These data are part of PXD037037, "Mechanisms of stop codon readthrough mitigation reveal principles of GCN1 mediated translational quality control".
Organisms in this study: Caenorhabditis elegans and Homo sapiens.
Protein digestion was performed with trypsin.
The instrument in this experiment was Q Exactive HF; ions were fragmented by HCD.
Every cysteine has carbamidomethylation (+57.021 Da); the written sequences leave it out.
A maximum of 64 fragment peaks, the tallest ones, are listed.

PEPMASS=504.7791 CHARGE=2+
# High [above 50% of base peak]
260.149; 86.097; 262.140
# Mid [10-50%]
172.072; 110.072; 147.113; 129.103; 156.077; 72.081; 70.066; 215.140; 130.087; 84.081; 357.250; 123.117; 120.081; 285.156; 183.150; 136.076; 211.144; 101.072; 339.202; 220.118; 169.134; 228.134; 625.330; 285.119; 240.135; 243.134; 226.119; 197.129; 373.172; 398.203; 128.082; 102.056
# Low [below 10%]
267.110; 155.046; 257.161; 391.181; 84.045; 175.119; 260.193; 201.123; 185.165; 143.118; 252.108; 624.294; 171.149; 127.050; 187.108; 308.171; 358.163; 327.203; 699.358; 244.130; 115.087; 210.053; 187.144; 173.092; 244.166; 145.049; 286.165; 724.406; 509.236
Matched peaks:
* 72.081 = V immonium
* 84.045 = E-H2O immonium
* 86.097 = L/I immonium
* 101.072 = Q immonium
* 102.056 = E immonium
* 110.072 = H immonium
* 155.046 = b2-NH3
* 156.077 = y1
* 172.072 = b2
* 257.161 = a3
* 267.110 = y2-H2O
* 285.119 = y2
* 285.156 = b3
* 327.203 = int NLV
* 398.203 = y3
* 509.236 = y4-NH3
* 625.330 = y5
* 724.406 = y6
Best match: GNLVVQIEH, 99%
Theoretical neutral mass: 1007.5400 Da | Bonds covered: 6 of 8 | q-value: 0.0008 | From protein: 15-oxoprostaglandin 13-reductase (CELE_F39B2.3, O45496) | Observed mass: 1007.544 Da | Order not fixed by the main ion series: G1-N2, V5-Q6